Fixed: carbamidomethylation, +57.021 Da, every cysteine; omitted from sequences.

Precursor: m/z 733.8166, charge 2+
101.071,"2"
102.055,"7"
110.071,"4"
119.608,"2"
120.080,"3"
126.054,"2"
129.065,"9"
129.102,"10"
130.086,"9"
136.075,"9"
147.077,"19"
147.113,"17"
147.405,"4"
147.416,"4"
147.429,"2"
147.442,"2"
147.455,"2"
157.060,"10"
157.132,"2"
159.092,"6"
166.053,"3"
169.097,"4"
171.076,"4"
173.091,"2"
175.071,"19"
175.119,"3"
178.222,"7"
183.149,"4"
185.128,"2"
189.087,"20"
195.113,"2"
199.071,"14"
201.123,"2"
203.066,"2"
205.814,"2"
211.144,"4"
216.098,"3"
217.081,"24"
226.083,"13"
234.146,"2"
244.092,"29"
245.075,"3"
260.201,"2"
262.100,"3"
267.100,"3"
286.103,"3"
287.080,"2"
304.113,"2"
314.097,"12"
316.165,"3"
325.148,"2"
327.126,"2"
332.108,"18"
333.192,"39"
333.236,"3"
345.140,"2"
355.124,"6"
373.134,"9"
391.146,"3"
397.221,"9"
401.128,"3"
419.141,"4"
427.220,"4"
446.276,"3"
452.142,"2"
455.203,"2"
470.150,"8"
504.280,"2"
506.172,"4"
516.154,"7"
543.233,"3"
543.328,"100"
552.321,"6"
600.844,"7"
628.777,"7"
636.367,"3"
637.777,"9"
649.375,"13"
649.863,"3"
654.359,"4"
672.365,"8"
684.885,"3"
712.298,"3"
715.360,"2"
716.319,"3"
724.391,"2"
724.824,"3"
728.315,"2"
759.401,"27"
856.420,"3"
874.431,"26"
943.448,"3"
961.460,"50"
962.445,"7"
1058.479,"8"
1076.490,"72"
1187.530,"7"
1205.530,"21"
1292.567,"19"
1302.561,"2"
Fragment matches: [(102.06, "immonium E"), (129.10, "y1-H2O"), (130.09, "y1-NH3"), (147.08, "a2"), (147.11, "y1"), (157.06, "b2-H2O"), (159.09, "immonium W"), (175.07, "b2"), (183.15, "PL-CO internal"), (189.09, "SE-CO internal"), (199.07, "SE-H2O internal"), (203.07, "DS internal"), (211.14, "PL internal"), (217.08, "SE internal"), (244.09, "b3-H2O"), (245.08, "ED internal"), (262.10, "b3"), (286.10, "SSE-H2O internal"), (304.11, "SSE internal"), (314.10, "SED-H2O internal"), (316.17, "y2-NH3"), (332.11, "SED internal"), (333.19, "y2"), (373.13, "b4-H2O"), (391.15, "b4"), (397.22, "PLW internal"), (419.14, "SSED internal"), (427.22, "SEPL internal"), (446.28, "y3"), (506.17, "b5"), (543.33, "y4"), (637.78, "y11-H2O 2+"), (654.36, "y5-H2O"), (672.37, "y5"), (759.40, "y6"), (856.42, "y7-H2O"), (874.43, "y7"), (943.45, "y8-H2O"), (961.46, "y8"), (1058.48, "y9-H2O"), (1076.49, "y9"), (1187.53, "y10-H2O"), (1205.53, "y10"), (1292.57, "y11")]
Assignment: SSSEDSDSEPLWK
ID confidence: 99%
Chemical formula: C61H91N15O27 | Theoretical neutral mass: 1465.6209 Da | Precursor mass error: -1.5 ppm | Intensity explained: 76% | Cleavages seen: 11 of 12 | Precursor neutral mass: 1465.619 Da

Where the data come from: Sample conditions: run type: standard; material: synthetic tryptic peptide pool. Instrument: Orbitrap Fusion ETD (fragmentation by HCD). Material: synthetic peptides.